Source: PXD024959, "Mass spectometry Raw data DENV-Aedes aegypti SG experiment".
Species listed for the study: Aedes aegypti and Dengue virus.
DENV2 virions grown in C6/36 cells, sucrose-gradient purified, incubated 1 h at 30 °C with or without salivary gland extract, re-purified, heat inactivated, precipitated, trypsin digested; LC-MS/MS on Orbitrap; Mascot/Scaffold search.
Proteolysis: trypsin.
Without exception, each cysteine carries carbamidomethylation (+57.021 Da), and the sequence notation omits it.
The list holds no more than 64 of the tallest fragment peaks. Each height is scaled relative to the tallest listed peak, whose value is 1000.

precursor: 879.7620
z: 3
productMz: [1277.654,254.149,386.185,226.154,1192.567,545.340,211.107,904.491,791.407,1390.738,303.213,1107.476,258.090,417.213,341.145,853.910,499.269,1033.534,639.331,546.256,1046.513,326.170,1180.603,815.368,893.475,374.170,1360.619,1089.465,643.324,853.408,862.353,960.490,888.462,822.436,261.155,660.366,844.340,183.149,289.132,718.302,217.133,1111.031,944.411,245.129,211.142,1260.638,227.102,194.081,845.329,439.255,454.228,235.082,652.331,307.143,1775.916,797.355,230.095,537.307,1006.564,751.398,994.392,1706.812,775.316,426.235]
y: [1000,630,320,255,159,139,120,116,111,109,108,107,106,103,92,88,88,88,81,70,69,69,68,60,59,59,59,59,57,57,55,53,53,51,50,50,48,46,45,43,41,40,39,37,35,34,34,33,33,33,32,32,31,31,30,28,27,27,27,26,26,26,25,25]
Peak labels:
m/z 183.149: int(IP-CO)
m/z 211.142: int(IP)
m/z 217.133: int(PF-CO)
m/z 226.154: a2
m/z 230.095: int(PC-CO)
m/z 245.129: int(PF)
m/z 254.149: b2
m/z 258.090: int(PC)
m/z 289.132: int(CK)
m/z 303.213: y2
m/z 374.170: int(PFE)
m/z 386.185: int(PCK)
m/z 417.213: b3
m/z 499.269: int(PCKI)
m/z 545.340: y4
m/z 546.256: b4
m/z 639.331: y10++
m/z 660.366: y5
m/z 718.302: b6
m/z 791.407: y6
m/z 844.340: b8-H2O
m/z 845.329: b8-NH3
m/z 862.353: b8
m/z 888.462: y14++
m/z 904.491: y7
m/z 960.490: y16++
m/z 1033.534: y8
m/z 1046.513: y18++
m/z 1111.031: y19++
m/z 1180.603: y9
m/z 1192.567: y20++
m/z 1260.638: y10-NH3
m/z 1277.654: y10
m/z 1360.619: b12
m/z 1390.738: y11
m/z 1775.916: y14
Top candidate: [+26.0157]-VQYEGDGSPCKIPFEIMDLEKR (very likely, 85%)
Modified residues: an acetaldehyde adduct on the N-terminus | Explained intensity: 77% | Backbone bonds with an ion: 14 of 21 | Neutral mass: 2636.264 Da | Order taken from the database: V1-Q2, G5-D6, G7-S8, P9-K11, L19-E20, K21-R22